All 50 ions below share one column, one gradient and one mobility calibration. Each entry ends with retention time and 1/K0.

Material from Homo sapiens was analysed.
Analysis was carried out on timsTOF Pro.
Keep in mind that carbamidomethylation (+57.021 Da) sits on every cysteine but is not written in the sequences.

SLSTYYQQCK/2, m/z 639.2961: 31.3 min, 1/K0 0.941
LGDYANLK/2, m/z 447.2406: 33.1 min, 1/K0 0.798
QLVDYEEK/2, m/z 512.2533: 30.6 min, 1/K0 0.881
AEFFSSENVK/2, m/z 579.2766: 41.0 min, 1/K0 0.931
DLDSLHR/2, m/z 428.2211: 21.9 min, 1/K0 0.788
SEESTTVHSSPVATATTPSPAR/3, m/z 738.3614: 32.5 min, 1/K0 0.911
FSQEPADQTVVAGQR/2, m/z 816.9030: 35.4 min, 1/K0 1.041
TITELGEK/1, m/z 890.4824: 26.6 min, 1/K0 1.230
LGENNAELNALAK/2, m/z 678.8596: 45.0 min, 1/K0 0.980
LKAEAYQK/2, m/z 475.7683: 8.1 min, 1/K0 0.834
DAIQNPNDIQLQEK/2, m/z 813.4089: 44.9 min, 1/K0 1.054
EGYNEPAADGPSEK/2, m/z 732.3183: 25.3 min, 1/K0 0.969
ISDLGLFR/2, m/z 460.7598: 58.8 min, 1/K0 0.815
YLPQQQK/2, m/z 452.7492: 15.1 min, 1/K0 0.819
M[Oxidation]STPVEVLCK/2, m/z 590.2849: 40.5 min, 1/K0 0.883
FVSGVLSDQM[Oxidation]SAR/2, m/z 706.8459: 41.1 min, 1/K0 0.991
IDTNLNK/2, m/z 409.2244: 21.0 min, 1/K0 0.762
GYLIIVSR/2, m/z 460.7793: 54.1 min, 1/K0 0.824
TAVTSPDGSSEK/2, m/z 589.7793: 16.1 min, 1/K0 0.874
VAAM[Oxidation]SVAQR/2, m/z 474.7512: 15.2 min, 1/K0 0.823
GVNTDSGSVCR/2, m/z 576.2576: 17.3 min, 1/K0 0.884
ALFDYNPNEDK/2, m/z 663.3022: 49.2 min, 1/K0 0.953
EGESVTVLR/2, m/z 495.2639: 33.4 min, 1/K0 0.835
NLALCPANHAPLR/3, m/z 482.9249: 40.1 min, 1/K0 0.849
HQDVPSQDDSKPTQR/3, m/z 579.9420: 14.6 min, 1/K0 0.871
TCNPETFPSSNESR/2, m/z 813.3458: 30.2 min, 1/K0 1.035
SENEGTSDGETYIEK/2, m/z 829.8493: 29.9 min, 1/K0 1.036
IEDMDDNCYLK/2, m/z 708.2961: 44.1 min, 1/K0 0.996
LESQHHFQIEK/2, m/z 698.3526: 22.2 min, 1/K0 0.983
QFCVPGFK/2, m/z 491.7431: 54.7 min, 1/K0 0.846
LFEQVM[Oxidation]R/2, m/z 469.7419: 34.4 min, 1/K0 0.827
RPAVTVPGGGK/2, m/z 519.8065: 20.8 min, 1/K0 0.859
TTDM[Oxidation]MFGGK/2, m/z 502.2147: 26.8 min, 1/K0 0.819
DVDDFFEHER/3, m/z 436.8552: 50.3 min, 1/K0 0.773
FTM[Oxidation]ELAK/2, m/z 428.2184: 24.8 min, 1/K0 0.822
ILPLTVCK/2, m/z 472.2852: 47.1 min, 1/K0 0.826
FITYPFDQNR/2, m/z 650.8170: 58.4 min, 1/K0 0.921
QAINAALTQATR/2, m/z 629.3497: 38.8 min, 1/K0 0.926
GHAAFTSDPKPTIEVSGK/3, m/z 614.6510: 34.6 min, 1/K0 0.891
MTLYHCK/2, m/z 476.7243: 18.6 min, 1/K0 0.848
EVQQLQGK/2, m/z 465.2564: 14.4 min, 1/K0 0.816
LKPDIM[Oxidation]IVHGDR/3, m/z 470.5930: 34.2 min, 1/K0 0.819
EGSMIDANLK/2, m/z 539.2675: 38.7 min, 1/K0 0.883
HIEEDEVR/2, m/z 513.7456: 15.1 min, 1/K0 0.863
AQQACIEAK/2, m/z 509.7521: 14.5 min, 1/K0 0.836
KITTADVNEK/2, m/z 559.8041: 14.7 min, 1/K0 0.887
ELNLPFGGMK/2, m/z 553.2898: 66.8 min, 1/K0 0.861
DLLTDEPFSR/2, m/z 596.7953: 62.7 min, 1/K0 0.906
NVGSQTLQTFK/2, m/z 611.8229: 38.7 min, 1/K0 0.928
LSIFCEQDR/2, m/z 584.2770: 47.3 min, 1/K0 0.910